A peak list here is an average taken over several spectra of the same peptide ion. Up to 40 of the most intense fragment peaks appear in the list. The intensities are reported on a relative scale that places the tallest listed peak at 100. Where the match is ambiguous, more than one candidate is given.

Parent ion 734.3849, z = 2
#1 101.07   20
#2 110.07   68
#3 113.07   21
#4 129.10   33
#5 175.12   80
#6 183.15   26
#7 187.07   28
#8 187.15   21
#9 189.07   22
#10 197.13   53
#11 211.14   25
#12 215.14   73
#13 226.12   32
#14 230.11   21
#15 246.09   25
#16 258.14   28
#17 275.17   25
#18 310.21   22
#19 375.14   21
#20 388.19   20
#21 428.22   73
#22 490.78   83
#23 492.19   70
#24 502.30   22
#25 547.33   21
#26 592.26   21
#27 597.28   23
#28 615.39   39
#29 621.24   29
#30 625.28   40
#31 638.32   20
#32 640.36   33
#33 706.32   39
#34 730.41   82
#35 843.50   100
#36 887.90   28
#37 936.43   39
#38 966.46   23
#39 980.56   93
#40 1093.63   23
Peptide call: GMGELHLDIIVDR
How sure: 0.99
Formula: C63H106N18O20S
Explained intensity: 51%
Cleavages seen: 9 of 12
From protein: Elongation factor G (fusA, P0A6M8)
Protein positions: 460-472
Residues whose order the peaks leave open: G1-M2, I10-D12
Interpreted peaks:
#1 101.07   20 ?
#2 110.07   68 imm H
#3 113.07   21 ?
#4 129.10   33 ?
#5 175.12   80 y1
#6 183.15   26 ?
#7 187.07   28 int(GE)
#8 187.15   21 ?
#9 189.07   22 b2
#10 197.13   53 ?
#11 211.14   25 ?
#12 215.14   73 ?
#13 226.12   32 ?
#14 230.11   21 ?
#15 246.09   25 b3
#16 258.14   28 ?
#17 275.17   25 ?
#18 310.21   22 ?
#19 375.14   21 b4
#20 388.19   20 ?
#21 428.22   73 ?
#22 490.78   83 y8^2+
#23 492.19   70 ?
#24 502.30   22 y4
#25 547.33   21 y9^2+
#26 592.26   21 ?
#27 597.28   23 a6
#28 615.39   39 y5
#29 621.24   29 ?
#30 625.28   40 b6
#31 638.32   20 ?
#32 640.36   33 y11^2+
#33 706.32   39 ?
#34 730.41   82 y6
#35 843.50   100 y7
#36 887.90   28 ?
#37 936.43   39 ?
#38 966.46   23 ?
#39 980.56   93 y8
#40 1093.63   23 y9

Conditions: Biological source: Escherichia coli. Tandem mass spectra were obtained by HCD.